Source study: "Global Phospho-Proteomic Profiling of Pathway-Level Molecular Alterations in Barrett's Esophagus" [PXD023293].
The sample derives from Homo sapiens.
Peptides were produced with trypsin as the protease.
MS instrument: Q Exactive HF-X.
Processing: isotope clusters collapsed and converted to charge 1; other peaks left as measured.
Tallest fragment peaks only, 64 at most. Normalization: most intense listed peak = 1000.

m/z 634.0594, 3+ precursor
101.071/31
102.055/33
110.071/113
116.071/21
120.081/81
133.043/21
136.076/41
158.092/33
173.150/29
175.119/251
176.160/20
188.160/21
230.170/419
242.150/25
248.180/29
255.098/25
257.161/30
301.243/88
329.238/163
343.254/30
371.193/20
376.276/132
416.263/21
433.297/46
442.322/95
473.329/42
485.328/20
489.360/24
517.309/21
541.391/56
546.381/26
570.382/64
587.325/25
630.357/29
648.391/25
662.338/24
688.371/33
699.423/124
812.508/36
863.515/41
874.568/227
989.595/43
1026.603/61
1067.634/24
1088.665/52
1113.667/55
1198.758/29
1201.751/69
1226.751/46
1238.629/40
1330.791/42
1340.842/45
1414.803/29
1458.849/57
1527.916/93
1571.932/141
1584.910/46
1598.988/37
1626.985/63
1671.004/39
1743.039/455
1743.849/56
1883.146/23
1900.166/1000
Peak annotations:
101.071 immonium Q
102.055 immonium E
158.092 y1-NH3
175.119 y1
230.170 whole tag
257.161 y2-NH3
301.243 a1
329.238 b1
371.193 int(IQE)
442.322 b2
517.309 y5
570.382 b3
699.423 b4
812.508 b5
874.568 y6
989.595 y7
1026.603 b7
1088.665 y8
1201.751 y9
1330.791 y10
1458.849 y11
1527.916 b10
1571.932 y12
1598.988 a11
1626.985 b11
1900.166 precursor
Leading candidate: [+229.1629]-VIQEIVDK[+229.1629]SGVVR
Estimated confidence: 99%
Could also be: -
Chemical formula: C79[13C]8H152N20[15N]2O24; Monoisotopic mass: 1899.1559 Da; Explained intensity: 64%; Bonds covered: 11 of 12; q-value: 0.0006; Neutral mass: 1899.156 Da